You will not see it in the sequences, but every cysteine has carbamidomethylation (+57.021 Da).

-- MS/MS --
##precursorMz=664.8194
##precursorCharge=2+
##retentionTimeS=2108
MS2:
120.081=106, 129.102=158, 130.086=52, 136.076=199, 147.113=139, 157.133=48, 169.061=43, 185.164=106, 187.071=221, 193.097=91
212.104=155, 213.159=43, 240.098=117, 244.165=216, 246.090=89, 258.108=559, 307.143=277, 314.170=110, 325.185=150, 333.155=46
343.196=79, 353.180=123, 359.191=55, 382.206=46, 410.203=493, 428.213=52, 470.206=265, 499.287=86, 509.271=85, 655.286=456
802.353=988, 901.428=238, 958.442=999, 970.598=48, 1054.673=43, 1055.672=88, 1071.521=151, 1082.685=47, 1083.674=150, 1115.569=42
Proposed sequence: EGALGVFGQYCK (0.99)
Intensity explained: 77% | Bond coverage: 9 of 11 | Source protein: F-actin-capping protein subunit alpha (NEZAVI_LOCUS1744, A0A9P0H246) | Residues: 49-60 | Protein's organism: Nezara viridula | Order taken from the database: E1-G2, G8-Q9
Marked peaks:
120.081  imm(F)
129.102  y1-H2O
130.086  y1-NH3
136.076  imm(Y)
147.113  y1
169.061  b2-H2O
187.071  b2
240.098  b3-H2O
258.108  b3
307.143  y2
333.155  internal-FGQ
353.180  b4-H2O
410.203  b5-H2O
428.213  b5
470.206  y3
509.271  b6-H2O
655.286  y5
802.353  y6
901.428  y7
958.442  y8
1071.521  y9

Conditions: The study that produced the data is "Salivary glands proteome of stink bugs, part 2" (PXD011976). Sample species: Nezara viridula. Sample conditions: material: salivary glands; sex and stage: mature female; extract: soluble protein extract, trypsin digest. Digestion: trypsin. Measured on Q Exactive Plus.